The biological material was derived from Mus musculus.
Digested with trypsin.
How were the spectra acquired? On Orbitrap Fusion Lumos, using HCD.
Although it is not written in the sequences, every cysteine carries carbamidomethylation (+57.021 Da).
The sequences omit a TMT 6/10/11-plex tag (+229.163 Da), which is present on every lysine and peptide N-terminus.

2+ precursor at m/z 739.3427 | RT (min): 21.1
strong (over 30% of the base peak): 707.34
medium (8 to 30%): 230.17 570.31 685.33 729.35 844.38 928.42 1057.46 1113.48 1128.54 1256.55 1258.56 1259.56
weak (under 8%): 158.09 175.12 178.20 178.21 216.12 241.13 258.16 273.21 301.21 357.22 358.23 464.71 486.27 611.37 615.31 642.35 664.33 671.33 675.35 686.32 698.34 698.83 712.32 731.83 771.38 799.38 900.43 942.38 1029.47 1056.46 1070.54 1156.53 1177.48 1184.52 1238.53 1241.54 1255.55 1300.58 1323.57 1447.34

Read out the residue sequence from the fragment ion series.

The precursor is at m/z 739.3427, its charge is 2+, and its neutral mass is 1476.671 Da.

b series, reading in from the N-terminus, initial value a proton (1.007):
b1 301.21: +300.20 = A with the terminal +229.16
b2 358.23: +57.02 = G
b4 570.31: +212.08 = maybe D + P; order not shown
b5 685.33: +115.02 = D
b6 799.38: +114.05 = N
b7 928.42: +129.04 = E
b8 1057.46: +129.04 = E
b9 1156.53: +99.07 = V
How far from the last b ion to MH+ minus water? 303.14 = maybe M(+15.99) + R; order not shown

These singly charged ions give only part of the sequence: AG[212.08 Da]DNEEV[303.14 Da].

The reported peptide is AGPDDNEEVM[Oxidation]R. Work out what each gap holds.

PD accounts for the 212.08 gap (calc. 212.080).
M[Oxidation]R accounts for the 303.14 gap (calc. 303.137).
Total: 1476.672 Da calculated, 1476.671 Da from the precursor.

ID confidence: 0.99
Fragment matches:
158.09  y1-17
175.12  y1
230.17  intact tag
258.16  y2-64
273.21  a1
301.21  b1
357.22  y3-64
358.23  b2
486.27  y4-64
570.31  b4
615.31  y5-64
685.33  b5
707.34  precursor-64(2+)
729.35  y6-64
771.38  a6
799.38  b6
844.38  y7-64
900.43  a7
928.42  b7
1029.47  a8
1056.46  y9-64
1057.46  b8
1113.48  y10-64
1128.54  a9
1156.53  b9
1177.48  y10